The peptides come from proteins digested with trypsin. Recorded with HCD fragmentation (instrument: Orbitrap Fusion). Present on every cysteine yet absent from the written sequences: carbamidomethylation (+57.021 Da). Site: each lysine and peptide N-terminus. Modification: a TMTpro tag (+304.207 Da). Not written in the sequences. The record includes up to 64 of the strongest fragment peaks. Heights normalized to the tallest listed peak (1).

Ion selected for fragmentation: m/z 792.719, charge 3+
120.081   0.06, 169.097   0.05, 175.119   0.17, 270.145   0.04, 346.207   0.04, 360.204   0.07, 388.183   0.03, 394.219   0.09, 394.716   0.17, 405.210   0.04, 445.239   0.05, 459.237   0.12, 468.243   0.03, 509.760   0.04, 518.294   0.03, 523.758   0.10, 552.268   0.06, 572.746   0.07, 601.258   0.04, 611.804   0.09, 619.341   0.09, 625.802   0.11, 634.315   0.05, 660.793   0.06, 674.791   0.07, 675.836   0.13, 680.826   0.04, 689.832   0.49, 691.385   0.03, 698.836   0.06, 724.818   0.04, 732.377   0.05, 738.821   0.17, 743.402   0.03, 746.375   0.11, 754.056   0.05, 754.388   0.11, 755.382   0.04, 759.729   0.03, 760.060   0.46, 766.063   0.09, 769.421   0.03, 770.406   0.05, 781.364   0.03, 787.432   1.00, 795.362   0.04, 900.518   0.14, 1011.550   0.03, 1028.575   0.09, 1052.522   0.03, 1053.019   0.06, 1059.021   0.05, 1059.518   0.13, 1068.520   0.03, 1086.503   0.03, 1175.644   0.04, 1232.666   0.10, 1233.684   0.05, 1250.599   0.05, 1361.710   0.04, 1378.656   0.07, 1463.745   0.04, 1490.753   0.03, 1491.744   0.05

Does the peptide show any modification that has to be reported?
Yes. Mods: phosphorylation on S4.

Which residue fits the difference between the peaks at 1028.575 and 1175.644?
Observed 147.069, residue mass 147.068, matched to phenylalanine (F).

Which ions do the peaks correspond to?
120.081 (F immonium), 169.097 (internal PA), 175.119 (y1), 270.145 (internal PAT), 360.204 (b3²⁺), 388.183 (y3-NH3), 394.219 (y7²⁺), 394.716 (b4-H3PO4²⁺), 405.210 (y3), 459.237 (b5-H3PO4²⁺), 518.294 (y4), 523.758 (b6-H3PO4²⁺), 552.268 (b7-H3PO4²⁺), 572.746 (b6²⁺), 601.258 (b7²⁺), 619.341 (y5), 625.802 (b8-H3PO4²⁺), 674.791 (b8²⁺), 689.832 (b9-H3PO4²⁺), 738.821 (b9²⁺), 746.375 (b10-H3PO4²⁺), 760.060 (precursor-H3PO4³⁺), 769.421 (y7-H2O), 770.406 (y7-NH3), 787.432 (y7), 795.362 (b10²⁺), 900.518 (y8), 1011.550 (y9-NH3), 1028.575 (y9), 1052.522 (b16-H3PO4²⁺), 1053.019 (b16-H3PO4²⁺ isotope), 1175.644 (y10), 1232.666 (y11), 1250.599 (b8-H3PO4), 1361.710 (y12), 1378.656 (b9-H3PO4), 1490.753 (y13), 1491.744 (b10-H3PO4)

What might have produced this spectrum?
REES[Phospho]EEGFQIPATITER [0.99]

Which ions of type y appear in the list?
y1, y3, y4, y5, y7, y8, y9, y10, y11, y12 and y13.